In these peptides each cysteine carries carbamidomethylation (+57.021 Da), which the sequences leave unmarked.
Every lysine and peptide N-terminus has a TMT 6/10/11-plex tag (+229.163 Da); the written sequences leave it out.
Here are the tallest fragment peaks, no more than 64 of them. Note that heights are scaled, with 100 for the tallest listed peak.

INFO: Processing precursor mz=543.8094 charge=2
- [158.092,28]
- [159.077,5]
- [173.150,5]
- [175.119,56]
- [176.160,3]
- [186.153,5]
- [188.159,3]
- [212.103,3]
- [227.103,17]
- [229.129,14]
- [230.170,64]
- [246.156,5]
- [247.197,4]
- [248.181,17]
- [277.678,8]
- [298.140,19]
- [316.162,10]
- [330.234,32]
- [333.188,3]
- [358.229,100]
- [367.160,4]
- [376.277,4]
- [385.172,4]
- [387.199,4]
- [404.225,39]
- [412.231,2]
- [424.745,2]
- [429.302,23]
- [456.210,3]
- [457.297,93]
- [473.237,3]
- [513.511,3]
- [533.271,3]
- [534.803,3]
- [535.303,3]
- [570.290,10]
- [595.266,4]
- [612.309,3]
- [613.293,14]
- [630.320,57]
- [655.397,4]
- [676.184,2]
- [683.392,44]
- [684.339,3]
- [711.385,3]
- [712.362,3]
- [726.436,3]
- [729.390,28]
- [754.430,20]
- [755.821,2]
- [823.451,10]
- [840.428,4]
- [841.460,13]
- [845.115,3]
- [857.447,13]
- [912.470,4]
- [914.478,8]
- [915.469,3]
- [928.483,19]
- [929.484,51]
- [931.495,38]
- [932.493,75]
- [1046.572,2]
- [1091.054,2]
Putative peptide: QVPEASAR
ID confidence: confident, 99%
Next best: n/a
PTMs: only the fixed ones
Theoretical neutral mass: 1085.6032 Da
Precursor error: +1.0 ppm
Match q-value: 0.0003
Protein's organism: Homo sapiens
Measured neutral mass: 1085.604 Da
Peak assignments:
m/z 158.092: y1-NH3+
m/z 159.077: AS internal
m/z 175.119: y1+
m/z 227.103: PE internal
m/z 229.129: y2-NH3+
m/z 230.170: whole tag
m/z 246.156: y2+
m/z 298.140: PEA internal
m/z 316.162: y3-NH3+
m/z 330.234: a1+
m/z 333.188: y3+
m/z 358.229: b1+
m/z 385.172: PEAS internal
m/z 387.199: y4-NH3+
m/z 404.225: y4+
m/z 429.302: a2+
m/z 456.210: PEASA internal
m/z 457.297: b2+
m/z 533.271: y5+
m/z 534.803: precursor-H2O++
m/z 535.303: precursor-H2O++ isotope
m/z 612.309: y6-H2O+
m/z 613.293: y6-NH3+
m/z 630.320: y6+
m/z 655.397: a4+
m/z 683.392: b4+
m/z 711.385: y7-H2O+
m/z 712.362: y7-NH3+
m/z 726.436: a5+
m/z 729.390: y7+
m/z 754.430: b5+
m/z 823.451: b6-H2O+
m/z 841.460: b6+

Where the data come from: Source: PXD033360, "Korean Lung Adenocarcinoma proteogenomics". Species: Homo sapiens. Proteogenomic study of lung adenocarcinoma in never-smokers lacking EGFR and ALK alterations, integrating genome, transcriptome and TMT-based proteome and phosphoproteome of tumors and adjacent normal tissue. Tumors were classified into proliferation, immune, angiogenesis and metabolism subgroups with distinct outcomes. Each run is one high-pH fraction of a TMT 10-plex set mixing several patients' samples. Sample details: material: lung tissue; clinical group: never-smoker lung adenocarcinoma without EGFR or ALK alteration; extract: tryptic peptides, high-pH reversed-phase fraction, global proteome; fraction: 21. The peptides result from digestion with trypsin. Instrument: Q Exactive (fragmentation by HCD).